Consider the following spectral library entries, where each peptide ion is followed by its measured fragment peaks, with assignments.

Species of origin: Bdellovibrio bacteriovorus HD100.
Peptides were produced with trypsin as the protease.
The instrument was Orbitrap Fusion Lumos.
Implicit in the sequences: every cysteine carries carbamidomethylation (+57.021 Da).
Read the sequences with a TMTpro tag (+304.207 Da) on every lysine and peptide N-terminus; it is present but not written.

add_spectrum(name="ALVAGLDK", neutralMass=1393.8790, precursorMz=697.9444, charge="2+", ms2={136.0755: 37, 221.0840: 17, 225.0424: 38, 226.8111: 14, 226.8271: 44, 230.1696: 30, 233.1787: 23, 239.0946: 44, 281.0508: 7, 295.1030: 14, 299.0611: 28, 305.2145: (27, "intact tag"), 323.2252: 25, 348.2575: (16, "a1"), 355.2073: 4, 357.0956: 4, 369.1205: 7, 373.7451: 5, 376.2520: (75, "b1"), 384.5358: 5, 388.2882: 11, 442.2767: 8, 451.3194: (100, "y1"), 461.3428: (5, "a2"), 475.3182: 8, 489.3356: (64, "b2"), 560.4077: (8, "a3"), 566.3469: (60, "y2"), 588.4042: (54, "b3"), 597.2972: 5, 604.3666: 9, 606.3607: 12, 629.3522: 8, 640.3264: 13, 659.4401: (35, "b4"), 670.8336: 12, 679.4309: (9, "y3"), 713.4135: 11, 714.4094: 12, 716.4634: (18, "b5"), 734.3629: 11, 736.4525: (49, "y4"), 741.3754: 10, 745.4266: 11, 798.8838: 16, 799.3812: 20, 807.4918: (55, "y5"), 829.5455: (13, "b6"), 834.4655: 11, 849.0875: 5, 877.4246: 6, 888.4464: 9, 906.5574: (27, "y6"), 933.0821: 6, 944.5770: (24, "b7"), 965.5139: 8, 966.0129: 13, 967.5200: 7, 970.4913: 5, 987.5135: 9, 1019.6437: (12, "y7"), 1026.4625: 5, 1075.5502: 9, 1090.6915: 7, 1156.1118: 6, 1162.7144: 10, 1165.7151: 11, 1216.7328: 6, 1233.7521: 86, 1238.7715: 16, 1239.7664: 65})
Estimated confidence: 99%

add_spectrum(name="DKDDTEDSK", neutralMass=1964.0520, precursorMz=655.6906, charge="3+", ms2={226.8187: 19, 230.1697: 38, 232.1763: 8, 233.1784: 10, 243.3782: 2, 248.1940: 2, 305.2137: (14, "intact tag"), 309.1897: 2, 348.2554: 2, 370.6166: 2, 377.2159: 4, 379.2153: 2, 380.2252: 2, 382.2320: 2, 383.2306: 4, 388.2881: 7, 412.7722: 2, 420.2408: (32, "b1"), 435.2866: 2, 451.3188: (14, "y1"), 477.0160: 2, 484.2884: (34, "b3^2+"), 492.8012: 3, 493.2955: 2, 518.3436: 2, 537.3466: 4, 538.3513: (62, "y2"), 541.3002: 6, 541.8022: (67, "b4^2+"), 574.3317: 2, 577.8702: 3, 592.3250: (8, "b5^2+"), 647.4094: 33, 649.6867: (12, "parent-H2O^3+"), 653.3788: (21, "y3"), 713.8601: 3, 714.3593: (38, "b7^2+"), 757.8721: (4, "b8^2+"), 764.4104: (4, "y4-H2O"), 766.8815: 7, 773.4159: (25, "y8^2+"), 782.4253: (10, "y4"), 830.9278: 21, 868.4484: 17, 883.4672: (46, "y5"), 893.4576: 10, 894.4579: 13, 895.9636: 15, 896.4625: 19, 902.4661: 90, 904.4700: 100, 998.4960: (26, "y6"), 1008.4807: 6, 1078.6624: 3, 1081.6766: 6, 1082.6007: (7, "b4"), 1113.5201: (7, "y7"), 1132.6791: 8, 1149.7039: 54, 1151.7014: 28, 1152.7111: 29, 1155.7177: 43, 1237.5811: 2, 1265.5833: 2, 1266.5760: 11, 1268.5781: 10, 1270.5890: 11, 1272.5934: 12, 1312.6859: (3, "b6"), 1373.6172: 2, 1377.6387: 3, 1384.6869: 4, 1387.6927: 4, 1389.7046: 5, 1427.7157: (12, "b7"), 1483.7083: 2, 1499.6981: 4, 1502.7245: 4, 1505.7366: 3, 1571.7479: 5, 1574.7540: 6, 1578.7783: 6, 1579.7656: 8, 1642.7870: 44, 1646.7832: 26, 1648.8032: 29, 1650.8105: 28, 1652.8204: 42, 1654.8176: 37, 1656.8213: 18})
Estimated confidence: 99%

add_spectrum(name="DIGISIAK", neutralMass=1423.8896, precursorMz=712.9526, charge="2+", ms2={209.8504: 4, 226.8119: 24, 226.8279: 52, 230.1696: 37, 232.1766: 8, 233.1805: 12, 258.1676: 4, 305.2132: (30, "intact tag"), 321.9807: 3, 323.2244: 4, 371.2267: (4, "int. IGIS"), 376.2522: 5, 376.2876: 4, 385.0594: 3, 388.2870: 12, 390.2060: 7, 390.3037: 3, 404.2827: 9, 418.2990: 7, 419.2585: 9, 420.2405: (100, "b1"), 425.7237: 8, 434.2565: 9, 442.2668: 4, 451.3192: (96, "y1"), 505.3297: (11, "a2"), 522.3559: (67, "y2"), 525.2736: 7, 532.3389: 6, 533.3240: (33, "b2"), 540.3608: 6, 548.3733: 5, 564.4023: 8, 565.3610: 9, 590.3455: (54, "b3"), 635.4398: (22, "y3"), 647.3683: 16, 665.4474: 5, 673.3893: 4, 675.4368: (19, "a4"), 678.4459: 6, 703.4297: (60, "b4"), 703.9463: (14, "parent-H2O^2+"), 722.4720: (76, "y4"), 772.4493: (21, "b5-H2O"), 778.5365: 14, 790.4597: (59, "b5"), 835.5579: (10, "y5"), 847.5332: 7, 850.5476: 6, 860.5466: 6, 861.4968: 7, 875.5534: (12, "y6-NH3"), 885.5354: (27, "b6-H2O"), 892.5761: (42, "y6"), 903.5439: (31, "b6"), 974.5843: (40, "b7"), 992.6002: 8, 1005.6629: (44, "y7"), 1021.6174: 4, 1120.6931: 21, 1192.7419: 5, 1193.7137: 5, 1195.7356: 24, 1246.7523: 7, 1262.7667: 7, 1263.7657: 74, 1265.7593: 77, 1269.7780: 78})
Estimated confidence: 98%

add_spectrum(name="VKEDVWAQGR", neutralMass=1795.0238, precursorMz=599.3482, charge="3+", ms2={209.8103: 2, 226.8083: 2, 226.8215: 45, 230.1698: 28, 232.1408: (3, "y2"), 232.1768: 3, 233.1805: 9, 243.3877: 3, 255.5924: 2, 296.1816: 2, 305.2139: (30, "intact tag"), 376.2873: (27, "a1"), 388.2897: 7, 404.2824: (77, "b1"), 418.2977: 6, 418.7941: (3, "b2^2+"), 431.2349: (4, "y4"), 451.3199: 43, 461.3047: 3, 487.3220: 4, 491.3433: 4, 505.3299: 35, 540.8302: (20, "b4^2+"), 580.3621: 44, 590.3654: (13, "b5^2+"), 617.3157: (5, "y5"), 618.4141: 26, 639.3722: 4, 683.4061: (5, "b6^2+"), 693.4465: 22, 696.8832: (4, "y9^2+"), 697.3831: (5, "y9^2+ 13C"), 716.3818: (21, "y6"), 745.4018: 4, 747.4586: 31, 765.4684: 7, 780.4790: 8, 784.4378: 6, 794.4937: 64, 817.9507: 16, 818.4574: 35, 820.4584: 33, 820.9601: 37, 893.5630: 14, 953.4389: 3, 960.4498: (6, "y8"), 965.6040: 9, 968.6053: 14, 1019.6149: 6, 1036.6345: 95, 1039.6405: 69, 1040.6455: 74, 1042.6494: 100, 1473.7562: 11, 1474.7722: 14, 1481.7856: 10, 1483.7954: 13, 1485.7866: 12, 1486.8107: 13, 1514.8008: 4})
Estimated confidence: 99%